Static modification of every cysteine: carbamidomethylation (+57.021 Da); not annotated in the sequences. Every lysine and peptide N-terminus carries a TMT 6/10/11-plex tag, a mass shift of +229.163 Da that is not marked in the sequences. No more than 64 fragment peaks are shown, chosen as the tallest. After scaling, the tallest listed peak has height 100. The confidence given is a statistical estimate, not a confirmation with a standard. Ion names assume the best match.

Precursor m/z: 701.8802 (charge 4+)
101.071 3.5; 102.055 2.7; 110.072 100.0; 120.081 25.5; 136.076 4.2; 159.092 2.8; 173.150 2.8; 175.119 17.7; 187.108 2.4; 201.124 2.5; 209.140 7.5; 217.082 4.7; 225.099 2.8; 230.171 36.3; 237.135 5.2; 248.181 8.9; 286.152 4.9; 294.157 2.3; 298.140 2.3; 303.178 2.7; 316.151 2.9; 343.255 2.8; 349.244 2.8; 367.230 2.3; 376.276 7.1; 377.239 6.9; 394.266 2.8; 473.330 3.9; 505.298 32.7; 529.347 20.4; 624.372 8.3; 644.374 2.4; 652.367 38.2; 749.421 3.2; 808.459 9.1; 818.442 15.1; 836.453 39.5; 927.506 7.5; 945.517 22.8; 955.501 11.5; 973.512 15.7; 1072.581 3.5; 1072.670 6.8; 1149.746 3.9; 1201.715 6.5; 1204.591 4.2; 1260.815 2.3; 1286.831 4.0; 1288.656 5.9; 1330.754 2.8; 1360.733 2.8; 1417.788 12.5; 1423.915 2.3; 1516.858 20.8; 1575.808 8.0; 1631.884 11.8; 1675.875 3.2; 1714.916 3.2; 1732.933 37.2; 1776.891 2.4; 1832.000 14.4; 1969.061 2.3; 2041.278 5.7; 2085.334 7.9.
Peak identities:
175.119 y1 +R
303.178 y2 +Q
529.347 y4 +LI
644.374 y5 +D
1072.670 y7 +AK
1201.715 y8 +E
1330.754 y9 +E
1417.788 y10 +S
1516.858 y11 +V
1631.884 y12 +D
1732.933 y13 +T
1832.000 y14 +V
1969.061 y15 +H
377.239 b1 +F
505.298 b2 +Q
652.367 b3 +F
749.421 b4 +P
836.453 b5 +S
973.512 b6 +H
1072.581 b7 +V
1288.656 b9 +TD
286.152 y2-NH3
1714.916 y13-H2O
818.442 b5-H2O
955.501 b6-H2O
349.244 a1
624.372 a3
808.459 a5
945.517 a6
187.108 int VS
201.124 int VT
209.140 int HV-CO
217.082 int TD
225.099 int SH
237.135 int HV
298.140 int VTD-H2O
316.151 int VTD
101.071 Imm-Q
102.055 Imm-E
110.072 Imm-H
120.081 Imm-F
230.171 whole tag
Peptide: FQFPSHVTDVSEEAKDLIQR
Probability: 99%
PTMs: only the fixed ones
Calculated monoisotopic mass: 2803.4910 Da
Precursor mass error: +0.2 ppm
Explained intensity: 86%
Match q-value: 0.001
Protein match: Serine/threonine-protein kinase MRCK beta (CDC42BPB, Q9Y5S2)

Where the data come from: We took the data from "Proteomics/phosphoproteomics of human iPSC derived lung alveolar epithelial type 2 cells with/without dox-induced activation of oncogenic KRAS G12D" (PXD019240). The sample derives from Homo sapiens. Experimental condition: strain: iPSC line with NKX2-1 GFP and SFTPC tdTomato reporters; material: iPSC-derived alveolar epithelial type 2 cells; genotype: doxycycline-inducible KRAS G12D in AAVS1; extract: whole proteome; tmt mix: doxycycline vs vehicle. The proteins had been digested by trypsin. Instrument for these spectra: Q Exactive HF-X. Charge deconvolution was applied to those fragments whose charge was readable.